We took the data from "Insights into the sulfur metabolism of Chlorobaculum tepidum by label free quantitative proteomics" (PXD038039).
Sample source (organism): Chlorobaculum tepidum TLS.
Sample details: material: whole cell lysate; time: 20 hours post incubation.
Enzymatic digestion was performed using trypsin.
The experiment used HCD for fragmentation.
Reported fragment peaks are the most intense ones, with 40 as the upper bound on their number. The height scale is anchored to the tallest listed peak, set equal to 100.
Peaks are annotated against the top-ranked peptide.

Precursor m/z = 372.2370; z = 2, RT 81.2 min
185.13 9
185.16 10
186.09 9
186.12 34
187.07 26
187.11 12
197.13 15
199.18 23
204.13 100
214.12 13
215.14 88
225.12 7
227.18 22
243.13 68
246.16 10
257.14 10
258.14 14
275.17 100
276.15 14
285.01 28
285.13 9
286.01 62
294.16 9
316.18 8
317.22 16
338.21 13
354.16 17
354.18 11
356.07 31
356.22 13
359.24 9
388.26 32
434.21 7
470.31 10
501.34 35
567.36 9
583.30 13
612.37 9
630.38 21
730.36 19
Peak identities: 185.13 [internal LA]; 186.12 [y2-H2O]; 187.11 [y2-NH3]; 199.18 [internal LL-CO]; 204.13 [y2]; 215.14 [a2]; 225.12 [b2-H2O]; 227.18 [internal LL]; 243.13 [b2]; 258.14 [y3-NH3]; 275.17 [y3]; 338.21 [b3-H2O]; 356.22 [b3]; 388.26 [y4]; 501.34 [y5]; 612.37 [y6-H2O]; 630.38 [y6]
Match: IELLAGK [99%]
PTMs: none | Monoisotopic mass: 742.4589 Da | Share of listed intensity explained: 62% | Bonds covered: 5 of 6 | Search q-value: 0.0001 | Species: Chlorobaculum tepidum | Order taken from the database: G6-K7